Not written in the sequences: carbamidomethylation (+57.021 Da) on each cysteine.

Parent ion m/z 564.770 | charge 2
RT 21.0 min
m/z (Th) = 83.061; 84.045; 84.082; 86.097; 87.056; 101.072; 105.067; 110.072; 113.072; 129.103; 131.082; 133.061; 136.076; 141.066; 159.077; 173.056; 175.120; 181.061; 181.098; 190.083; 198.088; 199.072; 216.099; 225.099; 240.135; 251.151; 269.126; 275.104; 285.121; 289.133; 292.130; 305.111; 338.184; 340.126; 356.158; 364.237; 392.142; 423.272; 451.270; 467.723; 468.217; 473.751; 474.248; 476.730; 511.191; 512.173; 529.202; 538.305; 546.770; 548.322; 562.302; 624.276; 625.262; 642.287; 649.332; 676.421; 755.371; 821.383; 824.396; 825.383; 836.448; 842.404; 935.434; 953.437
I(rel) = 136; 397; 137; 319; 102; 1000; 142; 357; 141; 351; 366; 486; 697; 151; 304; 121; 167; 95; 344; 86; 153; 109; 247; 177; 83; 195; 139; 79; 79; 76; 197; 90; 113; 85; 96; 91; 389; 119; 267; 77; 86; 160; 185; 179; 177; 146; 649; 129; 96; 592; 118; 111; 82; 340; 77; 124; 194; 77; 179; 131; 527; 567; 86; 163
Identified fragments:
- y1, 133.061
- y2, 190.083
- y3, 305.111
- y4, 392.142
- y5, 529.202
- y6, 642.287
- y7, 755.371
- y8, 842.404
- b2, 159.077
- y2-NH3, 173.056
- y5-H2O, 511.191
- y5-NH3, 512.173
- y6-H2O, 624.276
- y6-NH3, 625.262
- y8-H2O, 824.396
- y8-NH3, 825.383
- y9-NH3, 953.437
- y9-H2O++, 476.730
- b2-H2O, 141.066
- b3-H2O, 269.126
- b4-H2O, 356.158
- a2, 131.082
- int(SQ-H2O), 198.088
- int(SQ), 216.099
- int(HS), 225.099
- int(LH), 251.151
- int(LHS), 338.184
- int(HSD), 340.126
- int(LLH), 364.237
- int(SLLH), 451.270
- imm. Q-NH3, 84.045
- imm. L/I, 86.097
- imm. N, 87.056
- imm. Q, 101.072
- imm. H, 110.072
What it could be: {"ASQSLLHSDGN": 0.99}
Modifications: none; Formula: C45H73N15O19; Precursor neutral mass: 1127.525 Da; Cleavage: one end was not made by the enzyme; Stretches of unproven order: A1-S2

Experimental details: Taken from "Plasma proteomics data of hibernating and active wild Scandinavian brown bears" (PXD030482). Taxon: Ursus arctos arctos. Conditions of this sample: material: blood plasma (EDTA); extract: 50K MWCO filter permeate. The peptides come from proteins digested with trypsin. Data were collected with HCD fragmentation on Q Exactive HF.